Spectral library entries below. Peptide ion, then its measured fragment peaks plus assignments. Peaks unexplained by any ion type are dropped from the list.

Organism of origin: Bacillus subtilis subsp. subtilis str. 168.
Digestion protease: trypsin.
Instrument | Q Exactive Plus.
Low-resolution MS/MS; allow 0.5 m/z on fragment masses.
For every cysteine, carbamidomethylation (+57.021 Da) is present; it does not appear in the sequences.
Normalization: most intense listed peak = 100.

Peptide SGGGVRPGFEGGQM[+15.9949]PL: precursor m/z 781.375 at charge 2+
229.10	5	y2
376.25	4	y3
514.36	31	b6
515.46	3	b6 isotope
618.24	4	y6
667.39	100	b14++
747.31	5	y7
815.45	5	b9
816.61	3	b9 isotope
944.50	11	b10
945.48	5	b10 isotope
984.52	2	b11-NH3
1001.57	4	b11
1002.70	2	b11 isotope
1048.45	34	y10
1049.49	12	y10 isotope
1186.60	14	b13
1204.64	12	y11
1205.47	4	y11 isotope
1333.60	59	b14
1334.59	41	b14 isotope
Estimated confidence: secure, 99%